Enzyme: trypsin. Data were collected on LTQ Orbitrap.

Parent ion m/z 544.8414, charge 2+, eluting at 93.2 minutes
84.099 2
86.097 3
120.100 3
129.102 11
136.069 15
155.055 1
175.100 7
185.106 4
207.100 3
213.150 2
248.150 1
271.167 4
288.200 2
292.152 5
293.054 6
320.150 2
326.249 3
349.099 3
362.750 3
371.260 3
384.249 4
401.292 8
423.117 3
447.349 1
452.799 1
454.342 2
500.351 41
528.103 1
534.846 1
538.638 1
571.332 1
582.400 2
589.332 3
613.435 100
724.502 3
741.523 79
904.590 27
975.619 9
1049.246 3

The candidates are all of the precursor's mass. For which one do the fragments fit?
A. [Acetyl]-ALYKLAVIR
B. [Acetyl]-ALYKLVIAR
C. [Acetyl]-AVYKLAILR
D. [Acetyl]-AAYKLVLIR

The peptide is [Acetyl]-AAYKLVLIR (D). b and y ions with a match: 2 for A, 1 for B, 3 for C and 8 for D.

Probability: 0.99
Peak assignments: 86.097: imm. L/I, 288.200: y2, 362.750: y6-NH3(2+), 452.799: y7(2+), 500.351: y4, 589.332: b5, 613.435: y5, 724.502: y6-NH3, 741.523: y6, 904.590: y7, 975.619: y8